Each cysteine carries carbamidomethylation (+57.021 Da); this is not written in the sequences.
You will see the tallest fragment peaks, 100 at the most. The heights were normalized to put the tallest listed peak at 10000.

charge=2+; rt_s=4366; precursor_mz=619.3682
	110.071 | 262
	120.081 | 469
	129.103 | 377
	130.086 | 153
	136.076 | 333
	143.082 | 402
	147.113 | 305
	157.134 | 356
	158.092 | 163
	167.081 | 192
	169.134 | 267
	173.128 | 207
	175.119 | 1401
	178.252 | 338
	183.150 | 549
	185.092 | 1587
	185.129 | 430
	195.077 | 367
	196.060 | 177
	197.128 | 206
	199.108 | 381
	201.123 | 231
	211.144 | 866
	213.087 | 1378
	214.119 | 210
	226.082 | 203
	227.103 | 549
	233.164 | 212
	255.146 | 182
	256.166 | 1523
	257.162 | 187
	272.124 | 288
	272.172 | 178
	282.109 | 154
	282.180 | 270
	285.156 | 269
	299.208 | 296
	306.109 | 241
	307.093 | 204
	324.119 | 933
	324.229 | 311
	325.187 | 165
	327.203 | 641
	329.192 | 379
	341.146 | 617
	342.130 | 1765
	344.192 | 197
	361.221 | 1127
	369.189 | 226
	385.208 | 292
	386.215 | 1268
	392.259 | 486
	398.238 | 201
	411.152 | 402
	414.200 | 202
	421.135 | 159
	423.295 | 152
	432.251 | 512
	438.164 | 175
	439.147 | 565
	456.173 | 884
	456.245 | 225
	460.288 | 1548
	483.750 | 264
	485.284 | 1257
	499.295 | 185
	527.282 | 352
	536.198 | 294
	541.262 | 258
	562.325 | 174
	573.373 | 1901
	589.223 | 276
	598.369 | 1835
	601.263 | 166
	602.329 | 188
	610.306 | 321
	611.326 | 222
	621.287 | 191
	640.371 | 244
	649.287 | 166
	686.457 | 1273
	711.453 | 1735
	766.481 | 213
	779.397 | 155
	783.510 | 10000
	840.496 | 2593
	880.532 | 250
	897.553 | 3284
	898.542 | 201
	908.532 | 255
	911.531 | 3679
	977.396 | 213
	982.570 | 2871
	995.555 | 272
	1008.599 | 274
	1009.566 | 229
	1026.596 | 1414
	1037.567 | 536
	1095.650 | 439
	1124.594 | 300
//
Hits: {"AALAAEILVGGPR": "99%"}
Precursor error: +2.3 ppm | Neutral mass: 1236.722 Da | Order taken from the database: none
Explained peaks: 911.531 y9 | 982.570 y10 | 840.496 y8 | 598.369 y6 | 711.453 y7 | 256.166 b3 | 175.119 y1 | 386.215 y4 | 485.284 y5 | 327.203 b4 | 1095.650 y11 | 143.082 b2 | 329.192 y3 | 527.282 b6 | 299.208 a4 | 385.208 internal LAAE | 272.124 internal AAE | 640.371 b7 | 369.189 y4-NH3 | 214.119 internal VGG | 398.238 b5 | 255.146 y2-NH3 | 272.172 y2 | 158.092 y1-NH3

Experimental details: The sample was sourced from Moorella thermoacetica ATCC 39073. Sample details: strain: ATCC 39073. Digestion: trypsin. Peptides were fragmented with HCD and the spectra were recorded on Orbitrap Fusion Lumos.